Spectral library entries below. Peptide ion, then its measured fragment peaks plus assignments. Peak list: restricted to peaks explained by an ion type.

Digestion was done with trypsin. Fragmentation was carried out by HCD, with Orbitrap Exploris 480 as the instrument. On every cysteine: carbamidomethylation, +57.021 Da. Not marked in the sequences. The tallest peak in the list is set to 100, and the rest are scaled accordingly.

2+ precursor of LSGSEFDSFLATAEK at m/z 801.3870
117.066 5 int SG-CO
120.081 11 imm. F
127.050 7 int SG-H2O
129.102 9 y1-H2O
130.086 6 y1-NH3
145.060 14 int SG
147.112 15 y1
173.128 43 a2
183.112 9 b2-H2O
199.071 9 int SE-H2O
201.123 37 b2
214.082 9 int SGS-H2O
217.081 13 int SE
232.092 12 int SGS
240.134 30 b3-H2O
256.092 14 int GSE-H2O
258.144 13 b3
274.103 9 int GSE
276.155 12 y2
317.181 6 a4
327.165 11 b4-H2O
345.176 8 b4
347.192 24 y3
350.134 4 int FDS
361.134 13 int SGSE
364.149 4 int SEF
446.223 6 a5
448.239 42 y4
456.207 11 b5-H2O
463.218 4 int DSFL
474.217 6 b5
501.266 4 y5-H2O
519.276 46 y5
632.360 34 y6
779.428 26 y7
866.460 53 y8
952.401 4 b9-H2O
963.477 5 y9-H2O
970.413 4 b9
981.486 86 y9
1110.544 7 y10-H2O
1128.554 100 y10
1239.586 8 y11-H2O
1257.597 36 y11
1344.628 18 y12
1383.639 6 y13-H2O
1401.651 44 y13
1470.670 6 y14-H2O
1488.682 27 y14
Confidence in the match: 99%